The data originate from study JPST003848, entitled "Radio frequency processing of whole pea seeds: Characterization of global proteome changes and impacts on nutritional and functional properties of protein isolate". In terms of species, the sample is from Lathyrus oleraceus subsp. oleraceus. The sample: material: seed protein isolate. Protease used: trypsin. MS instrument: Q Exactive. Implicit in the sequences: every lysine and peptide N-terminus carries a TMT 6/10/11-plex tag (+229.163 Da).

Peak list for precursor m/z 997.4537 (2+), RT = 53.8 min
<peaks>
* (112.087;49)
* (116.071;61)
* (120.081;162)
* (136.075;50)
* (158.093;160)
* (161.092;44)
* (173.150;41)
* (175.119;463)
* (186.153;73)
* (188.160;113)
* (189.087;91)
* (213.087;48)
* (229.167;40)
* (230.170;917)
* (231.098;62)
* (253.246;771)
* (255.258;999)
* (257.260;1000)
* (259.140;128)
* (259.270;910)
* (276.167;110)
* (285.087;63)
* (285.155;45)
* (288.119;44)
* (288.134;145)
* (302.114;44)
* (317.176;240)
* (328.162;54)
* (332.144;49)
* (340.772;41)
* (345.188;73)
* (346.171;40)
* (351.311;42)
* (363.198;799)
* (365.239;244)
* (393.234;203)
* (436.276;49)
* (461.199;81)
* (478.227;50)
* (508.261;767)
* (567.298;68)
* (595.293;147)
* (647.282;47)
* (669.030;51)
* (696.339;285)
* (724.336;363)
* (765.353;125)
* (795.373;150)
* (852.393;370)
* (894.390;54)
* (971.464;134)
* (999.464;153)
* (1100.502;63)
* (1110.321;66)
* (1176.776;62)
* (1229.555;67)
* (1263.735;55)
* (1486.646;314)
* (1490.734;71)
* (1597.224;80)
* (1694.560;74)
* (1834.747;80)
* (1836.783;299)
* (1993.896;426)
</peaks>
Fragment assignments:
m/z 175.12: y1 +R
m/z 276.17: y2 +T
m/z 363.20: y3 +S
m/z 478.23: y4 +D
m/z 765.35: y6 +TW
m/z 894.39: y7 +E
m/z 1486.65: y13
m/z 393.23: b1 +Y
m/z 508.26: b2 +D
m/z 595.29: b3 +S
m/z 724.34: b4 +E
m/z 795.37: b5 +A
m/z 852.39: b6 +G
m/z 999.46: b7 +F
m/z 1100.50: b8 +T
m/z 1229.56: b9 +E
m/z 158.09: y1-NH3
m/z 259.14: y2-NH3
m/z 345.19: y3-H2O
m/z 346.17: y3-NH3
m/z 461.20: y4-NH3
m/z 647.28: y5-NH3
m/z 365.24: a1
m/z 567.30: a3
m/z 696.34: a4
m/z 971.46: a7
m/z 1993.90: prec
m/z 161.09: internal ST-CO
m/z 189.09: internal ST
m/z 213.09: internal TE-H2O
m/z 231.10: internal TE
m/z 288.12: internal SEA
m/z 288.13: internal TW
m/z 302.11: internal WD
m/z 332.14: internal TET
m/z 112.09: Imm-R-NH3
m/z 120.08: Imm-F
m/z 136.08: Imm-Y
m/z 230.17: cleaved tag
Match: YDSEAGFTETWDSTR (99%)
Modified residues: only the fixed ones
Formula: C84[13C]4H125N20[15N]O32
Theoretical neutral mass: 1992.8904 Da
Matched intensity: 59%
Bond coverage: 13 of 14
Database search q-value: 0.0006
Taxon: Pisum sativum
Order taken from the database: T10-W11